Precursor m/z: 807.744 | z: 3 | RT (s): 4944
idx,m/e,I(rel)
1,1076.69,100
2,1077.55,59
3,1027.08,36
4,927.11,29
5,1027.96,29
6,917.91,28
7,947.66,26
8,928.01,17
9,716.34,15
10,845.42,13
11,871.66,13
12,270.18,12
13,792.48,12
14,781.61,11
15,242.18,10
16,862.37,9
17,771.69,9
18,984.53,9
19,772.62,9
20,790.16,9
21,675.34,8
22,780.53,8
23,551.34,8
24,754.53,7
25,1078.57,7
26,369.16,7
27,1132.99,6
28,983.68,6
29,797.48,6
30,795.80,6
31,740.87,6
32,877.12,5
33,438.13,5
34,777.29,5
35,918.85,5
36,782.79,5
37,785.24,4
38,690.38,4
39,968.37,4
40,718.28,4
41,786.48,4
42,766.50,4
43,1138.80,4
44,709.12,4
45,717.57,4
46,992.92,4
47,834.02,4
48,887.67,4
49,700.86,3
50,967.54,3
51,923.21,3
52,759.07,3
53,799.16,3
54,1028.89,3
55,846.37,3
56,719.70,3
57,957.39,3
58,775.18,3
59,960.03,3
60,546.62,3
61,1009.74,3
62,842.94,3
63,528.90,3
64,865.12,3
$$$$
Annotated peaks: 716.34: y12++, 845.42: y14++, 927.11: y15++, 983.68: y16++, 1027.08: y17++, 1076.69: y18++, 1132.99: y19++, 270.18: b2, 369.16: b3, 917.91: y15-H2O++, 551.34: b5-H2O, 242.18: a2
Best match: [+57.0215]-VLVSLYEEPDKPEDALEYVR 80%; else other 20%

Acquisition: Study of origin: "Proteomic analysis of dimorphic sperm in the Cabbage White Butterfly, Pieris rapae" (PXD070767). Sample organism: Pieris rapae rapae. Sample details: health: wild-caught adult male. The protein sample was treated with trypsin for digestion. The peptide ions were fragmented by CID; the mass spectrometer was Orbitrap Fusion Lumos. Fragment tolerance: 0.5 m/z.